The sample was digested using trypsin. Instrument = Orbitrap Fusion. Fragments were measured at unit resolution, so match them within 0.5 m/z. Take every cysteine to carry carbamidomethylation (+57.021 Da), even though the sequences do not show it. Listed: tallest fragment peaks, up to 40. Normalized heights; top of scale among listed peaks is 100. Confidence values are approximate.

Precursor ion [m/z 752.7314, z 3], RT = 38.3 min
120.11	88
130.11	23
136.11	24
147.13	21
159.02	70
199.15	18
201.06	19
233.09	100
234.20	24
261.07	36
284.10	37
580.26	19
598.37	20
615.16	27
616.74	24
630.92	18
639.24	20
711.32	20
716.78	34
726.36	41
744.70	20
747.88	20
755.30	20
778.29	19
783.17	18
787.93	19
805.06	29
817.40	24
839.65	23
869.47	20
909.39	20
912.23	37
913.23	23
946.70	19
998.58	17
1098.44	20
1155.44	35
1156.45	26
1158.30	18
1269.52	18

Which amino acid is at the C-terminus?
Lysine, i.e. K.

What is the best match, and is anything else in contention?
LFSGNEVGALLGWWSLELHK
Match confidence: high, 99%

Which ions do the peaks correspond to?
147.13 -> y1 | 284.10 -> y2 | 199.15 -> y3²⁺ | 639.24 -> y5 | 726.36 -> y6 | 912.23 -> y7 | 1098.44 -> y8 | 1155.44 -> y9 | 755.30 -> y13²⁺ | 805.06 -> y14²⁺ | 869.47 -> y15²⁺ | 998.58 -> y18²⁺ | 261.07 -> b2 | 1158.30 -> b12 | 130.11 -> y1-NH3 | 233.09 -> a2 | 580.26 -> b12²⁺ or y15³⁺ | 120.11 -> immonium F | 159.02 -> immonium W | 913.23 -> y7+i | 1156.45 -> y9+i

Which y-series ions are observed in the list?
y1, y2, y3, y5, y6, y7, y8, y9, y13, y14, y15 and y18.

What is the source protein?
AT28824p (Pgm2a, Q86NU8, Drosophila melanogaster), residues 367 to 386.

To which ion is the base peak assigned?
m/z 233.09 is identified as a2, representing the first 2 residues (LF), charge 1+, minus CO.